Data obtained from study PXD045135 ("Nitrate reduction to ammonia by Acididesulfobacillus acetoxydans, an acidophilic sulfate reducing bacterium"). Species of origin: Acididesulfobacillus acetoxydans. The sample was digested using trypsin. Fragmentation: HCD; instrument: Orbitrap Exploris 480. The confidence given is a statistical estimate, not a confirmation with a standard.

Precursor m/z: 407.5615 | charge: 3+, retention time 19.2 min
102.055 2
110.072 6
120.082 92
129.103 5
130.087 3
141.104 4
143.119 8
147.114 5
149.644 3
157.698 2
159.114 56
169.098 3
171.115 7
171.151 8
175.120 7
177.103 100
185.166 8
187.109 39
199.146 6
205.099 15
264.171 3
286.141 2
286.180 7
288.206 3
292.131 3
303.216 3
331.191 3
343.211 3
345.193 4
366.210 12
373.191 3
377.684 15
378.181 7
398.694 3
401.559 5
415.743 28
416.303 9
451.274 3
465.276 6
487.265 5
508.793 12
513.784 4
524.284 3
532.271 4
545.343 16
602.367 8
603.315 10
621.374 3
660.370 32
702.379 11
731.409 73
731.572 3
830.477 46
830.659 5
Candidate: GFSVVADEIRK (99%)
Calculated mass: 1219.6561 Da
Error: +5.4 ppm
Source protein: Methyl-accepting chemotaxis protein (MCP) signalling domain (DEACI_1067, A0A8S0WM98)
Protein positions: 510-520
Protein's organism: Acididesulfobacillus acetoxydans
Neutral mass: 1219.663 Da
Stretches of unproven order: G1-F2
Peak assignments: 147.11: y1, 303.22: y2, 416.30: y3, 545.34: y4, 660.37: y5, 731.41: y6, 366.21: y6^2, 830.48: y7, 415.74: y7^2, 465.28: y8^2, 508.79: y9^2, 205.10: b2, 292.13: b3, 129.10: y1-H2O, 130.09: y1-NH3, 264.17: y4-H2O^2, 373.19: b4-H2O, 177.10: a2, 401.56: parent-H2O^3, 143.12: internal VA-CO, 159.11: internal SV-CO, 169.10: internal SV-H2O, 171.12: internal VA, 171.15: internal VV-CO, 187.11: internal SV, 199.15: internal VV, 286.14: internal VAD, 286.18: internal SVV, 102.06: Imm-E, 120.08: Imm-F